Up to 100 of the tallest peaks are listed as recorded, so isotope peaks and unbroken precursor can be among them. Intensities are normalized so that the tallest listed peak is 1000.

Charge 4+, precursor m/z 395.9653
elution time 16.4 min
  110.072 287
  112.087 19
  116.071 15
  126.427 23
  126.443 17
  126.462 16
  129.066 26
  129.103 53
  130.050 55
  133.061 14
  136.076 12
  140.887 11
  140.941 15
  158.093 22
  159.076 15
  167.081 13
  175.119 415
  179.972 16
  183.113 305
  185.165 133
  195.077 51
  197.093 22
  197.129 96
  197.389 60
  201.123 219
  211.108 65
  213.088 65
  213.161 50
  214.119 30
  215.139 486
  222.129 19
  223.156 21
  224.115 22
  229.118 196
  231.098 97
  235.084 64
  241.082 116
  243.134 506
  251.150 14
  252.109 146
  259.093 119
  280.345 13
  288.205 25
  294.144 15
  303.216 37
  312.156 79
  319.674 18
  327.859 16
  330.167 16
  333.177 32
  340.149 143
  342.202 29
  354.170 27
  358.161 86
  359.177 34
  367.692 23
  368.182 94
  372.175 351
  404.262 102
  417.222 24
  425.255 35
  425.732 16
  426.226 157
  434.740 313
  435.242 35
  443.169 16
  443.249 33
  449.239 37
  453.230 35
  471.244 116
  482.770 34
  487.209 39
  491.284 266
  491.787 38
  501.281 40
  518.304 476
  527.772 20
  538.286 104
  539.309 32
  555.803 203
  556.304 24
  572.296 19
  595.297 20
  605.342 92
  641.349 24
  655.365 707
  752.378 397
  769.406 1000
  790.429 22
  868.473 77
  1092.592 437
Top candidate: LEEVELVNHNTKR (confidence 99%)
Modified residues: none
Formula: C67H113N21O23
Precursor error: +0.2 ppm
Matched intensity: 83%
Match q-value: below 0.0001
Organism: Sordaria macrospora
Neutral mass: 1579.832 Da
What each peak is:
- y(1) +R, 175.119
- y(2) +K, 303.216
- y(3) +T, 404.262
- y(4) +N, 518.304
- y(5) +H, 655.365
- y(6) +N, 769.406
- y(7) +V, 868.473
- y(7)++, 434.740
- y(8)++ +L, 491.284
- y(8)+++, 327.859
- y(9)++ +E, 555.803
- y(10)++ +V, 605.342
- y(12)++++ +EE, 367.692
- b(2) +LE, 243.134
- b(3) +E, 372.175
- b(4) +V, 471.244
- y(1)-NH3, 158.093
- y(4)-NH3, 501.281
- y(5)-NH3++, 319.674
- y(6)-NH3, 752.378
- y(7)-H2O++, 425.732
- y(7)-NH3++, 426.226
- y(8)-NH3++, 482.770
- y(9)-H2O, 1092.592
- b(3)-H2O, 354.170
- b(4)-H2O, 453.230
- a(2), 215.139
- a(4), 443.249
- internal-LV-CO, 185.165
- internal-EV-CO, 201.123
- internal-EV-H2O, 211.108
- internal-LV, 213.161
- internal-VN, 214.119
- internal-NH-CO, 224.115
- internal-EV, 229.118
- internal-EE-CO, 231.098
- internal-EE-H2O, 241.082
- internal-NH, 252.109
- internal-EE, 259.093
- internal-EEV-H2O, 340.149
- internal-VEL, 342.202
- internal-EEV, 358.161
- imm. H, 110.072
- imm. R-NH3, 112.087
- y(7)++ isotope, 435.242
- y(8)++ isotope, 491.787
- y(9)++ isotope, 556.304

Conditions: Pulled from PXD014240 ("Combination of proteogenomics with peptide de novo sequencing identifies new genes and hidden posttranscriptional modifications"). Origin (species): Sordaria macrospora. Recorded for this sample: strain: R19027 (wild type); genotype: wild type; genome: PRJNA391581; material: mycelium; time: 7 days; medium: BMM liquid medium; method: trypsin digestion, pH 8. Protease: trypsin.